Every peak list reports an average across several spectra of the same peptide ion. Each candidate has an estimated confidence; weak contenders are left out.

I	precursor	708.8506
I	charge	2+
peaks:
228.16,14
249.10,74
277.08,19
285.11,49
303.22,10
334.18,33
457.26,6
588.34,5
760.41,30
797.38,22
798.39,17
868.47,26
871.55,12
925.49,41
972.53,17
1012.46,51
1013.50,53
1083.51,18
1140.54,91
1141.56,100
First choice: LYGASGAMSIYQR (99%)
Elemental formula: C62H97N17O19S
Intensity explained: 63%
Protein: Penicillin-binding protein 1B (mrcB, P02919)
Position in protein: 733-745
Marked peaks:
1140.54  y11
249.10  a2
1012.46  y9
285.11  y2-H2O
925.49  y8
334.18  b3
868.47  y7
797.38  y6
277.08  b2
1083.51  y10
303.22  y2

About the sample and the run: The sample was prepared from Escherichia coli. Peptide fragmentation: HCD. Fragment masses are of low resolution, good to about 0.5 m/z.